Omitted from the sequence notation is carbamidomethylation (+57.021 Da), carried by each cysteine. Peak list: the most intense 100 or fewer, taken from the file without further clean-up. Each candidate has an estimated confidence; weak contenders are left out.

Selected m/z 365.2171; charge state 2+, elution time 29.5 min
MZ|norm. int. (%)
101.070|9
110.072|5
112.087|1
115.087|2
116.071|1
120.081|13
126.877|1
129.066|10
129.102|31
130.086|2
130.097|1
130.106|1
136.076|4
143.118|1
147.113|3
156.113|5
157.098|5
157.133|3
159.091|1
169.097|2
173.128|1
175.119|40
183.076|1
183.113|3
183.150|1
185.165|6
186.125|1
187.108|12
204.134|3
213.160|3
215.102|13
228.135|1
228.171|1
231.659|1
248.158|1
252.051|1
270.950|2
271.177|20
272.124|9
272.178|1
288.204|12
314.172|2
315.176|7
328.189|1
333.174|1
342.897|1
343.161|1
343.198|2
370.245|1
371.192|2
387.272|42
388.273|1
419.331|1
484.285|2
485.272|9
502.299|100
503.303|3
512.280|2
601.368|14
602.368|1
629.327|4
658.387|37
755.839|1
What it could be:
#1 AGVDVIR - 0.99
Mods: none | Chemical formula: C31H56N10O10 | Matched intensity: 84% | Backbone bonds with an ion: 6 of 6 | Protein match: Citrate lyase subunit beta (citE, A0A0B7GXI8) | Neutral mass: 728.420 Da | Stretches of unproven order: none
Peak labels: 101.070: a_2 | 112.087: Imm-R-NH3 | 129.066: b_2 | 129.102: GV-CO internal | 130.106: GV-CO internal iso1 | 157.098: GV internal | 175.119: y_1 | 185.165: VI-CO internal | 187.108: VD-CO internal | 213.160: VI internal | 215.102: VD internal | 228.135: b_3 | 271.177: y_2-NH3 | 272.124: GVD internal | 272.178: y_2-NH3 iso1 | 288.204: y_2 | 314.172: VDV internal | 328.189: DVI internal | 343.161: b_4 | 370.245: y_3-NH3 | 371.192: GVDV internal | 387.272: y_3 | 388.273: y_3 iso1 | 484.285: y_4-H2O | 485.272: y_4-NH3 | 502.299: y_4 | 503.303: y_4 iso1 | 601.368: y_5 | 602.368: y_5 iso1 | 658.387: y_6

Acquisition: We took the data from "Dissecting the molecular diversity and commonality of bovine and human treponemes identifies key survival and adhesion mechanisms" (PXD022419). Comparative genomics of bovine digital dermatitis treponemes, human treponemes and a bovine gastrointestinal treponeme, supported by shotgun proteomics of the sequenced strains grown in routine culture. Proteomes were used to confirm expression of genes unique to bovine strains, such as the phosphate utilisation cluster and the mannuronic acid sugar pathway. Sample details: material: cell pellet. Cleaved with trypsin. Analysis was carried out on Q Exactive.